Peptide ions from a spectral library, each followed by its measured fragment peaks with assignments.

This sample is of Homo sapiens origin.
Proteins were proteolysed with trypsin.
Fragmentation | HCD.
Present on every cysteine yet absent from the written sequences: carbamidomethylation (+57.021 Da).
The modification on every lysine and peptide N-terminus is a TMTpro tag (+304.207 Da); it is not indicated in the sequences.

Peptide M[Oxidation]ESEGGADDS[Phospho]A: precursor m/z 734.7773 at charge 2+
136.061 20
141.066 25
144.044 7
159.076 100 y2-H3PO4
167.045 7
175.119 21
185.055 8
186.087 15 internal GGA
187.071 42 internal EG
199.071 9
203.066 10
227.842 63
228.098 39
230.170 17
244.092 9 internal EGG
256.092 10
272.172 21
274.103 83 y3-H3PO4
300.082 13
305.214 22 intact tag
311.663 7
325.114 10
343.125 9
371.119 23
388.251 16
388.287 10
389.129 28 y4-H3PO4
392.245 8
418.692 8
438.197 7
451.318 23
452.248 26 b1
460.166 10 y5-H3PO4
489.299 9
499.177 7
517.187 9 y6-H3PO4
517.292 20 b2-CH4SO
556.198 7
574.209 7 y7-H3PO4
581.290 28 b2
586.314 8
588.377 7
604.325 13 b3-CH4SO
650.313 10 b3-H2O
668.321 28 b3
685.786 7 prec-H3PO4^2
685.858 15
705.372 13
769.370 9 a4
779.355 9 b4-H2O
790.389 19 b5-CH4SO
797.366 42 b4
847.409 34 b6-CH4SO
854.386 20 b5
890.453 10
893.401 8 b6-H2O
911.408 41 b6
918.447 25 b7-CH4SO
954.451 11 a7
982.446 32 b7
1033.473 29 b8-CH4SO
1097.473 17 b8
1148.501 9 b9-CH4SO
1212.499 10 b9
Chance of being right: 0.99

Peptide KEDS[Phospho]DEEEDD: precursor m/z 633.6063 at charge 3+
124.039 6
168.029 5
171.040 8
181.060 12
185.055 11
189.050 20
195.076 6
199.071 10
203.066 5
213.050 9
213.087 8
214.034 19
217.081 5 internal ED-CO
227.066 27 internal ED-H2O
227.840 8
230.170 12
231.061 21 y2-H2O
231.097 6 internal EE-CO
241.081 30 internal EE-H2O
245.076 12 internal ED
249.071 66 y2
259.092 9 internal EE
305.213 10 intact tag
324.082 10
338.097 6
356.108 8
369.261 25 b1^2
389.215 6
419.785 6
433.782 25 b2^2
442.295 6
451.319 6
491.295 26 b3^2
525.806 11 b4-H3PO4^2
534.320 7
574.314 8
582.821 5
583.319 100 b5-H3PO4^2
592.324 7
638.835 6
647.841 78 b6-H3PO4^2
656.846 9
682.832 13
689.357 5
696.829 27 b6^2
698.364 24
703.357 9
712.361 62 b7-H3PO4^2
721.367 9
747.352 7
761.350 29 b7^2
762.885 8
776.883 32 b8-H3PO4^2
825.871 8 b8^2
834.395 7 b9-H3PO4^2
1004.498 7
1005.495 10
1009.508 7
1010.511 10
1134.537 5
1139.554 6
1262.580 5
1267.591 5
1268.593 7
Chance of being right: 0.99